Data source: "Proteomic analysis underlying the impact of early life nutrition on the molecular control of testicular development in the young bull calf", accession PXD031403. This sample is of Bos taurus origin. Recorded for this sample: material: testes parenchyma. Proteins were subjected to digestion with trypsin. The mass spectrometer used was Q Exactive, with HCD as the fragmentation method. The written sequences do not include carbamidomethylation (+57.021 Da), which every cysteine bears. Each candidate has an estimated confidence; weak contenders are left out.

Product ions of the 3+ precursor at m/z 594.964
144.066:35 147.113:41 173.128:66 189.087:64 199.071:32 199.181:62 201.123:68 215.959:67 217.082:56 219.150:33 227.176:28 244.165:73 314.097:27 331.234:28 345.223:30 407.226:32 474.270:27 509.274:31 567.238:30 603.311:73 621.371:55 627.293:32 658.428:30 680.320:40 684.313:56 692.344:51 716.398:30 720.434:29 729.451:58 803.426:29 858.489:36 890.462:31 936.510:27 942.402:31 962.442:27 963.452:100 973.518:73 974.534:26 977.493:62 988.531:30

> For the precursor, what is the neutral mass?
1781.870 Da, found by subtracting 1.00728 from the m/z and multiplying the difference by 3.

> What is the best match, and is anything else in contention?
{"M(ox)RPPEGYDTVTLYPK": "99%"}

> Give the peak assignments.
m/z 147.113: y1
m/z 244.165: y2
m/z 407.226: y3
m/z 621.371: y5
m/z 720.434: y6
m/z 936.510: y8
m/z 627.293: b5
m/z 684.313: b6
m/z 680.320: b12-NH3^2+
Probable co-eluting peptide: LHNQQALSSSIEEGLR [z=3] - y3 345.223, y4 474.270, y5 603.311, b6 692.344, y6 716.398, y7 803.426, y8 890.462, y9 977.493